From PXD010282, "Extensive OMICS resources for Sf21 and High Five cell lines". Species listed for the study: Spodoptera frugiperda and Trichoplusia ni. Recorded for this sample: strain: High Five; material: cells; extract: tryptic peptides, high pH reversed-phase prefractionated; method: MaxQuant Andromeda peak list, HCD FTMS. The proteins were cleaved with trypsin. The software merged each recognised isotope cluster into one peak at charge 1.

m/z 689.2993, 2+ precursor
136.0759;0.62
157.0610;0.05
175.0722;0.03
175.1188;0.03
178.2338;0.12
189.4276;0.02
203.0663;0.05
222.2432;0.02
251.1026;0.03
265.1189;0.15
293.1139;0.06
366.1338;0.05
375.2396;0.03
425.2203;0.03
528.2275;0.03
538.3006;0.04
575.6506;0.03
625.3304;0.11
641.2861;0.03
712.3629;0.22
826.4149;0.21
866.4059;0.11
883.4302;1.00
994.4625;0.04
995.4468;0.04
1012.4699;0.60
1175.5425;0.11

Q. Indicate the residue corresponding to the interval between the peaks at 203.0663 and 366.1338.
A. The difference is 163.0675, which corresponds to tyrosine (Y), residue mass 163.0633.

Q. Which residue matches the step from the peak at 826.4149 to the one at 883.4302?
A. The gap amounts to 57.0153; the matching residue is glycine (G) at residue mass 57.0215.

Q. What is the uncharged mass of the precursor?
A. Computed: 1376.584 Da. Method: (m/z − 1.00728) × 2.

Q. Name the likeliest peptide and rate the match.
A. SDYEGNSSYSLR, 0.99

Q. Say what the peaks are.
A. 136.08 (Imm-Y), 175.07 (a2), 175.12 (y1), 203.07 (b2), 251.10 (int. SY), 265.12 (int. YE-CO), 293.11 (int. YE), 366.13 (b3), 375.24 (y3), 538.30 (y4), 625.33 (y5), 712.36 (y6), 826.41 (y7), 866.41 (y8-NH3), 883.43 (y8), 994.46 (y9-H2O), 995.45 (y9-NH3), 1012.47 (y9), 1175.54 (y10)